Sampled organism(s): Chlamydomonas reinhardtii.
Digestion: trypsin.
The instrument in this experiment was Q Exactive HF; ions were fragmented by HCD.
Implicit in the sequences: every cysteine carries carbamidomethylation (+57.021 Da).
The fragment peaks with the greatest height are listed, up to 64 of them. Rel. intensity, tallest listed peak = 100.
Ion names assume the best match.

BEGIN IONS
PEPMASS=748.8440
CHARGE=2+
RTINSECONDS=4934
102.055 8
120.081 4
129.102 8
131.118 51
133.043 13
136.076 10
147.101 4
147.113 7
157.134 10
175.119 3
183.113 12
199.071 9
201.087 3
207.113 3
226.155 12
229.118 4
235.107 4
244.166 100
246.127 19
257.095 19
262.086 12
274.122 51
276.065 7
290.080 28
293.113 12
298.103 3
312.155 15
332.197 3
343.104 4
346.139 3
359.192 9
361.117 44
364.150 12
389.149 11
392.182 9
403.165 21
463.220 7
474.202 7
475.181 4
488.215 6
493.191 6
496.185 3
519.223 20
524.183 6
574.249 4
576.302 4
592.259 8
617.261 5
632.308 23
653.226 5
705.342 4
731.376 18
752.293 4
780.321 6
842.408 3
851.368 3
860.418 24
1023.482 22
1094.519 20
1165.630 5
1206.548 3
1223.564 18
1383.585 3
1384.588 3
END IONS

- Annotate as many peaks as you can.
  y2 at 244.166, b2 at 274.122, CEA internal at 361.117, CE internal at 290.080, y7 at 860.418, y5 at 632.308, y8 at 1023.482, b3 at 403.165, y4 at 519.223, y9 at 1094.519, a2 at 246.127, y6 at 731.376, y10 at 1223.564, immonium C(cam) at 133.043, EAY internal at 364.150, y2-H2O at 226.155, CE-CO internal at 262.086, YE internal at 293.113, LCD internal at 389.149, immonium Y at 136.076, YEV internal at 392.182, y3 at 359.192, y1-H2O at 129.102, immonium E at 102.055, b4 at 474.202, AYEV internal at 463.220, CD internal at 276.065, y1 at 147.113, VLCD internal at 488.215, EAYE internal at 493.191, CEAY internal at 524.183, EV internal at 229.118, CEA-H2O internal at 343.104, AY internal at 235.107, AY-CO internal at 207.113, EA internal at 201.087, y7-H2O at 842.408, y11 M+1 at 1384.588, y11 at 1383.585, EAY-H2O internal at 346.139

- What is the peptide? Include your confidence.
  ICEAYEVLCDPK [99%]